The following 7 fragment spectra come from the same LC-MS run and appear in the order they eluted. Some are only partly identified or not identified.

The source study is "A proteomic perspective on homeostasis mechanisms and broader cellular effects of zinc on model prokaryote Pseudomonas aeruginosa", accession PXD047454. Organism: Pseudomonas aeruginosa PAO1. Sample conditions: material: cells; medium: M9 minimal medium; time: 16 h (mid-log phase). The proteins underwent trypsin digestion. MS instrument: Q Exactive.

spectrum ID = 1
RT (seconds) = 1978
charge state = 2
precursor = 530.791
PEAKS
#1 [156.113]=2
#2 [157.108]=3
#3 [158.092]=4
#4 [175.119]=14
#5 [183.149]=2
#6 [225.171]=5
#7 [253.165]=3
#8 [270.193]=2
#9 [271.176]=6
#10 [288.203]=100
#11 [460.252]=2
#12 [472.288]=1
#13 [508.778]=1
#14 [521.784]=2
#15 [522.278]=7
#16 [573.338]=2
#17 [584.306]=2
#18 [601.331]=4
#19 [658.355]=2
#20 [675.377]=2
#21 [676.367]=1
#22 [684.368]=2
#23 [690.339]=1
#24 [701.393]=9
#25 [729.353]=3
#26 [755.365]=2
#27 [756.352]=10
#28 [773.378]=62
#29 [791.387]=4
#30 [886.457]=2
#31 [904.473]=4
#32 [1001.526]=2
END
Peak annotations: 175.119 y1 +R; 288.203 y2 +I; 690.339 y5 +DTE[+57.0215]; 791.387 y6 +T; 904.473 y7 +I; 270.193 b2 +RI; 773.378 b6; 886.457 b7 +I; 157.108 y1-H2O; 158.092 y1-NH3; 271.176 y2-NH3; 253.165 b2-NH3; 755.365 b6-H2O; 756.352 b6-NH3; 521.784 prec-H2O++; 522.278 prec-NH3++
Suggested sequence: RITDTE[+57.0215]IR, 0.45; RITD[+57.0215]TEIR, 0.25
The fragments leave the site open.

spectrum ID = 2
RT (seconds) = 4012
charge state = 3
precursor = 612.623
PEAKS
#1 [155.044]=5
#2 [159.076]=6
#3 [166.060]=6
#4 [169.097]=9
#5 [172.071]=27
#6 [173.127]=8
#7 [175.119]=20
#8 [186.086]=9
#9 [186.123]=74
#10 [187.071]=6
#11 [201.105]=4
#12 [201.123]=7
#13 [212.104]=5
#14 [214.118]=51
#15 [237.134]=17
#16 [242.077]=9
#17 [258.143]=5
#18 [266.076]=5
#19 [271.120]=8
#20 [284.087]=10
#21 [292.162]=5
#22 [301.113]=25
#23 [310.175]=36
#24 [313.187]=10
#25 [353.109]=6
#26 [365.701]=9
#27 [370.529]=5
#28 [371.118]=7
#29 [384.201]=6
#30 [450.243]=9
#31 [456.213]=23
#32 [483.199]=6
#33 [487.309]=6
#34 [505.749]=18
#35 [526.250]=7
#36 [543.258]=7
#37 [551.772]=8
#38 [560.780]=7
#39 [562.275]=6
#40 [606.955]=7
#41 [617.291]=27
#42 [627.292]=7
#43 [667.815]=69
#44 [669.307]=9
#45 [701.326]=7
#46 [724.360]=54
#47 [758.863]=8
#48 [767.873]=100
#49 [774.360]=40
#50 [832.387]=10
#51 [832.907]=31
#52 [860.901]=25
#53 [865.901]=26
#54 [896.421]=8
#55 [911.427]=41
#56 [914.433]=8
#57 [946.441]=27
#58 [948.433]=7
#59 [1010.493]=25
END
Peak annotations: 175.119 y1 +R; 562.275 y5; 946.441 y9; 551.772 y10++ +R; 617.291 y11++ +M; 667.815 y12++ +T; 724.360 y13++ +L; 767.873 y14++ +S; 832.387 y15++ +E; 860.901 y16++ +G; 172.071 b2 +NG; 301.113 b3 +E; 701.326 b14++; 543.258 y10-NH3++; 758.863 y14-H2O++; 155.044 b2-NH3; 284.087 b3-NH3; 371.118 b4-NH3; 159.076 GT internal; 173.127 SL-CO internal; 187.071 GE internal; 201.123 SL internal
Suggested sequence: NGESLTMRPEGTAGC[+57.0215]VR isolated at M+1, 0.99

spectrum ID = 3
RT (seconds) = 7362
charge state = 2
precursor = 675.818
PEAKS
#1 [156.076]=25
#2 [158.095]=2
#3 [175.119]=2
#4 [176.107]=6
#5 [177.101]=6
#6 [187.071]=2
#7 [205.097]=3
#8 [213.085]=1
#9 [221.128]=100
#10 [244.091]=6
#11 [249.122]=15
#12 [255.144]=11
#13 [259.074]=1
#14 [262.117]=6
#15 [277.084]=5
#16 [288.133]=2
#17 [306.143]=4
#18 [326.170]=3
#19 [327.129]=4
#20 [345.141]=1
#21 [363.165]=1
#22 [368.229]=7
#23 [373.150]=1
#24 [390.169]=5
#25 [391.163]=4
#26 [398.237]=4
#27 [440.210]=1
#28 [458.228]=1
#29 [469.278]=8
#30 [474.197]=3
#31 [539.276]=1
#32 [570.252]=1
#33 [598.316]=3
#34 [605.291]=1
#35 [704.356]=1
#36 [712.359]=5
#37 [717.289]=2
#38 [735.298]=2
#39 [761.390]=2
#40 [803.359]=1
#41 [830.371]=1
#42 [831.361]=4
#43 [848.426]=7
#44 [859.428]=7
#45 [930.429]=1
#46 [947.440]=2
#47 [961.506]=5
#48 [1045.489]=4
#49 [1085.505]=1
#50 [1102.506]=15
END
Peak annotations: 156.076 y1 +H; 255.144 y2 +V; 368.229 y3 +L; 469.278 y4 +T; 598.316 y5 +E; 712.359 y6 +N; 859.428 y7 +F; 1045.489 y9 +GE; 1102.506 y10 +G; 249.122 b2 +TF; 306.143 b3 +G; 363.165 b4 +G; 288.133 b3-H2O; 474.197 b5-H2O; 221.128 a2; 177.101 FG-CO internal; 187.071 GE internal; 205.097 FG internal; 244.091 NE internal; 262.117 FN internal; 327.129 NET-H2O internal; 345.141 NET internal
Suggested sequence: TFGGEFNETLVH, 0.99

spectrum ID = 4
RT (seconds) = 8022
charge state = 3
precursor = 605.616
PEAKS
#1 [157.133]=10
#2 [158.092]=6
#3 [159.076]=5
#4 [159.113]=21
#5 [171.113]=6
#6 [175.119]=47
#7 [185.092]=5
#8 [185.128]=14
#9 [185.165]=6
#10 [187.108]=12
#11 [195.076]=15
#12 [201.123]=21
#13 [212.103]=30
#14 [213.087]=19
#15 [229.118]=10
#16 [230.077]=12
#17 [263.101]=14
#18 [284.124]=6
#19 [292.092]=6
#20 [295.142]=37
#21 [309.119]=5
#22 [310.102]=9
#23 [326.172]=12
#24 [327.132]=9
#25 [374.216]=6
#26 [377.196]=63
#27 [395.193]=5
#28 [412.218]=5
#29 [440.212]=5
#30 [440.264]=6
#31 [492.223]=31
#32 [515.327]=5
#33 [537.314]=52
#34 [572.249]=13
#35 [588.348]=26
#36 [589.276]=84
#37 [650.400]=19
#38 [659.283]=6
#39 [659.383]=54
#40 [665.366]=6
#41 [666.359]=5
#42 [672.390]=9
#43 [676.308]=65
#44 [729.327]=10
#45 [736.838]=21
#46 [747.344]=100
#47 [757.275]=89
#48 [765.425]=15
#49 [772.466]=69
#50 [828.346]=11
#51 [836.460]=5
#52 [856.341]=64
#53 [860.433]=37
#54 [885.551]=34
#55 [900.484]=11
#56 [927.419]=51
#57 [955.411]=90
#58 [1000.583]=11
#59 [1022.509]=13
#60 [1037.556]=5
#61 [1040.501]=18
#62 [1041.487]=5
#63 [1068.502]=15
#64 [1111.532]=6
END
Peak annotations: 175.119 y1 +R; 377.196 y3 +AM; 492.223 y4 +D; 589.276 y5 +P; 295.142 y5++; 676.308 y6 +S; 747.344 y7 +A; 860.433 y8 +I; 736.838 y13++; 230.077 b3 +GGD; 757.275 b7; 856.341 b8 +V; 955.411 b9 +V; 1068.502 b10 +I; 158.092 y1-NH3; 572.249 y5-NH3; 659.283 y6-NH3; 729.327 y7-H2O; 828.346 a8; 927.419 a9; 1040.501 a10; 157.133 IA-CO internal; 159.076 AS internal; 185.092 SP internal; 185.128 IA internal; 201.123 DL-CO internal; 213.087 PD internal; 229.118 DL internal; 284.124 PDA internal
Suggested sequence: GGDLNYDVVIASPDAMR with a sodium ion in place of a proton (+21.982 Da); the site is not settled, 0.90

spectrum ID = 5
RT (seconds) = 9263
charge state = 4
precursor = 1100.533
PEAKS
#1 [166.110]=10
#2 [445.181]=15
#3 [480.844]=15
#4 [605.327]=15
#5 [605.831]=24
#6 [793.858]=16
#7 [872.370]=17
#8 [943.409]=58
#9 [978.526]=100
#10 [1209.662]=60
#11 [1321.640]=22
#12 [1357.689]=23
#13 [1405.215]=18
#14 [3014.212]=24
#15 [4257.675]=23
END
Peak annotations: 1209.662 y10; 605.327 y10++; 978.526 y18++; 872.370 b7; 943.409 b8 +A; 605.831 y10++ iso1
Suggested sequence: MQFQHAEAPSMEQAVAGEEEELPEGPAPVVPLEPVRNEQK isolated at M+1, 0.60

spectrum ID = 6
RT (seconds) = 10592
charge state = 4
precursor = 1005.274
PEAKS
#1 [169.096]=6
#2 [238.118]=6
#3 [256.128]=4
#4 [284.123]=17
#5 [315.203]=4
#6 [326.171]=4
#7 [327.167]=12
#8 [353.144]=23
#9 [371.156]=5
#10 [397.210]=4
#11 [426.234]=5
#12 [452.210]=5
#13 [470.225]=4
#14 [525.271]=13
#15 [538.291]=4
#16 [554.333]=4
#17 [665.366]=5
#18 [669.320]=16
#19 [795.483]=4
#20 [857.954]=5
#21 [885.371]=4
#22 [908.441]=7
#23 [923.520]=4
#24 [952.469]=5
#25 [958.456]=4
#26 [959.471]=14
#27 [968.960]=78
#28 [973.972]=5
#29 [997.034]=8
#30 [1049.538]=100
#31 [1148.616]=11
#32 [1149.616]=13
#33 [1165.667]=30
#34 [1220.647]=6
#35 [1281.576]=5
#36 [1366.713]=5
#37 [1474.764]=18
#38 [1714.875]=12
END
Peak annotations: 952.469 y8; 1049.538 y9 +P; 525.271 y9++; 1148.616 y10 +V; 1474.764 y14; 554.333 b6; 795.483 b8 +QL; 923.520 b9 +Q; 1165.667 b11 +EI; 665.366 b7-NH3; 1714.875 b17-NH3; 169.096 PA internal; 238.118 APS-H2O internal; 256.128 APS internal; 284.123 PAD internal; 326.171 PLD internal; 327.167 AAPS internal; 371.156 PADS internal; 397.210 IPAD internal; 426.234 PSAAV internal; 470.225 PADSV internal; 1149.616 y10 iso1
Suggested sequence: AQLGLAQLQEIPADSVPLDASGQPAAPSAAVPSSTQLNFR isolated at M+2, 0.60

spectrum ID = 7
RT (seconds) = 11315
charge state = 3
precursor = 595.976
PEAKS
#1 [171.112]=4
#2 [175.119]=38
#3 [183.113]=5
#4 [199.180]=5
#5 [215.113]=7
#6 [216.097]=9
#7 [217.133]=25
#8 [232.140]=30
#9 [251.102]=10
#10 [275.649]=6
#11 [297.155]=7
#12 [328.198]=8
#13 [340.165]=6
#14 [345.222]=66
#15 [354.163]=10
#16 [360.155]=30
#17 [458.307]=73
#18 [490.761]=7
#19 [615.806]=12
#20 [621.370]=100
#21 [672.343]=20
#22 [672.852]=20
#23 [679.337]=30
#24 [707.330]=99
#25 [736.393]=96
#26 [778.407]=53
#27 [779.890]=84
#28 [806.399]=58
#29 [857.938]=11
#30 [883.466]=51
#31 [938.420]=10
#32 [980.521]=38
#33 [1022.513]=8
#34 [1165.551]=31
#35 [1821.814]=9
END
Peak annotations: 175.119 y1 +R; 232.140 y2 +G; 345.222 y3 +I; 458.307 y4 +L; 621.370 y5 +Y; 736.393 y6 +D; 883.466 y7 +F; 980.521 y8 +P; 490.761 y8++; 615.806 y10++ +E[+21.9819]V; 672.343 y11++ +L; 779.890 y13++ +SQ; 857.938 y15++ +GV; 707.330 b7; 806.399 b8 +V; 1165.551 b11 +PFD; 215.113 y2-NH3; 328.198 y3-NH3; 297.155 b4-H2O; 679.337 a7; 778.407 a8; 171.112 IG internal; 216.097 SQ internal; 251.102 E[+21.9819]V internal; 360.155 PFD internal
Suggested sequence: AGVSQLEVPFDYLIGR + a sodium ion in place of a proton (+21.982 Da) (site open), 0.90